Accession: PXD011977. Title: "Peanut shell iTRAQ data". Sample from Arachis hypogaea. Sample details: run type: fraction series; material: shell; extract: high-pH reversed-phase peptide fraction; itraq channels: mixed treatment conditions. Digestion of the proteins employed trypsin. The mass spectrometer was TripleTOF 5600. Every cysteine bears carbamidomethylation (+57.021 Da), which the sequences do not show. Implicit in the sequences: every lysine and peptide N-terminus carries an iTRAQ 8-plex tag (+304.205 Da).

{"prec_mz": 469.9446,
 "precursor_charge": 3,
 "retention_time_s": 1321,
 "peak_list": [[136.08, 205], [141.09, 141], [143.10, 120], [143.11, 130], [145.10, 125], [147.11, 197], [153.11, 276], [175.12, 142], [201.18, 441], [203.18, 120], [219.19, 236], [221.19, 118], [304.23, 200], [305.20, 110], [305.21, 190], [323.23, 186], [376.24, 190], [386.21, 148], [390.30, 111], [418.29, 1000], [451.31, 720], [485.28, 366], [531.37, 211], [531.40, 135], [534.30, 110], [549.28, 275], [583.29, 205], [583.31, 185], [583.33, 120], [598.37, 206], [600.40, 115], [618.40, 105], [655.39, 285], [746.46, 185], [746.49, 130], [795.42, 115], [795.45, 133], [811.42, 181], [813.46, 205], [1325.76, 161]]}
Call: LISAGIVQM[Oxidation]R
Match confidence: 99%
Formula: C54[13C]7H110N17[15N]O17S
Precursor mass error: -7.3 ppm
Explained intensity: 33%
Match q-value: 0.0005
Peak assignments:
175.12 → y1
549.28 → y4
418.29 → b1
531.37 → b2
618.40 → b3
746.46 → b5
386.21 → y3-CH4SO
485.28 → y4-CH4SO
600.40 → b3-H2O
390.30 → a1
305.21 → whole tag